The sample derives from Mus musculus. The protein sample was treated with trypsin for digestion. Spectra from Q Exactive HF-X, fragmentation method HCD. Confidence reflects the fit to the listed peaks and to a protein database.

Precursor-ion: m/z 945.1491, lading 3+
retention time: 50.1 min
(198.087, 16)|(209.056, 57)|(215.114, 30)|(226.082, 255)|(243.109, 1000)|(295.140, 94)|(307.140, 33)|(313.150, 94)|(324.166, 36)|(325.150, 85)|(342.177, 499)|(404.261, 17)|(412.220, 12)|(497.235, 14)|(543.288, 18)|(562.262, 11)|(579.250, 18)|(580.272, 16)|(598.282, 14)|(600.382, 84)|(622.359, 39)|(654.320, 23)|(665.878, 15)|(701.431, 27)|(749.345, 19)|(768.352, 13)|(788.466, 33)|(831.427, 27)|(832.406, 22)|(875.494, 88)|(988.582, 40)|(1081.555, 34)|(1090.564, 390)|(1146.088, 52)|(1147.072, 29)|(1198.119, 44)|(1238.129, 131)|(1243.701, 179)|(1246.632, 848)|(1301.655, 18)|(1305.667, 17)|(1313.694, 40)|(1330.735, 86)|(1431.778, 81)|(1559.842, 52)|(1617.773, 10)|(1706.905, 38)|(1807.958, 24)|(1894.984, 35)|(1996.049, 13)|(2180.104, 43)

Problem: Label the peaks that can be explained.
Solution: 404.261 -> y3 +RTK, 600.382 -> y5 +PV, 701.431 -> y6 +T, 788.466 -> y7 +S, 875.494 -> y8 +S, 988.582 -> y9 +L, 1243.701 -> y12 +PSA, 622.359 -> y12^2, 1330.735 -> y13 +S, 665.878 -> y13^2, 1431.778 -> y14 +T, 1559.842 -> y15 +Q, 1706.905 -> y16 +F, 1807.958 -> y17 +T, 1894.984 -> y18 +S, 1996.049 -> y19 +T, 2180.104 -> y21 +PS, 1090.564 -> y21^2, 1198.119 -> y23^2 +SQ, 1246.632 -> y24^2 +P, 831.427 -> y24^3, 243.109 -> b2 +NQ, 342.177 -> b3 +V, 654.320 -> b6 +PSQ, 1313.694 -> y13-NH3, 1081.555 -> y21-H2O^2, 1146.088 -> y22-NH3^2, 1238.129 -> y24-NH3^2, 226.082 -> b2-NH3, 324.166 -> b3-H2O, 325.150 -> b3-NH3, 215.114 -> a2, 295.140 -> int(PSQ-H2O), 313.150 -> int(PSQ), 412.220 -> int(QVPS), 497.235 -> int(PSQPS), 598.282 -> int(PSQPST)

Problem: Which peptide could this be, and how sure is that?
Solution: {"NQVPSQPSTSTFQTSPSALSSTPVRTK": "confident, 99%"}